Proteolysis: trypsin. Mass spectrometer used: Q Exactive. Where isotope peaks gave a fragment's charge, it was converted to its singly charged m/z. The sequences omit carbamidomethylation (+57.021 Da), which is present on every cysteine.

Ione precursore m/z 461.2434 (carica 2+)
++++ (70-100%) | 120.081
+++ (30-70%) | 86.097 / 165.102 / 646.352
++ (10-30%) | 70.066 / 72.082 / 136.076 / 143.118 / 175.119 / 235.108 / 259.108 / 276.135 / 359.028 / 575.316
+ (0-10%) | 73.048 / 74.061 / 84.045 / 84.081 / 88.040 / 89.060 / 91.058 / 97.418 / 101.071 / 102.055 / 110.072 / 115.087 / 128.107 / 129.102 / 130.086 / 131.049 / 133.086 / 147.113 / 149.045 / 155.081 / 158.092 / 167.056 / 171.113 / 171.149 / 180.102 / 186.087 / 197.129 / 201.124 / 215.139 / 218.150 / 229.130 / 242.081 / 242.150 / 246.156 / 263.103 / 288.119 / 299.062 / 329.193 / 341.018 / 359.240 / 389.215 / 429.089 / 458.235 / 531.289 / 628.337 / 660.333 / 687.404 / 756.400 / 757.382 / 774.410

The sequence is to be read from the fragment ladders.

Precursor neutral mass is 920.472 Da (m/z 461.2434, charge state 2+).

Take water plus a proton (19.018) as the start and read the y series from the C-terminus:
y1 175.119: +156.101 = R
y2 246.156: +71.037 = A
y3 359.240: +113.084 = L/I
y5 575.316: +216.076 = a gap (could be D + T, or E + S, in either order)
y6 646.352: +71.036 = A
y7 774.410: +128.058 = Q
The last y ion falls 147.07 short of MH+, which corresponds to F

What the steps support is FQA[216.076 Da]LAR; they leave the rest open. L = Leu or Ile.

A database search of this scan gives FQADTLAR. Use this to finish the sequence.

DT accounts for the 216.076 gap (calc. 216.075).
The peptide's calculated mass is 920.472 Da.

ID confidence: 99%
Peak labels:
74.061,imm. T
84.045,imm. Q-NH3
86.097,imm. L/I
88.040,imm. D
101.071,imm. Q
120.081,imm. F
158.092,y1-NH3
175.119,y1
197.129,internal TL-H2O
215.139,internal TL
229.130,y2-NH3
246.156,y2
259.108,b2-NH3
276.135,b2
288.119,internal ADT
359.240,y3
575.316,y5
628.337,y6-H2O
646.352,y6
756.400,y7-H2O
757.382,y7-NH3
774.410,y7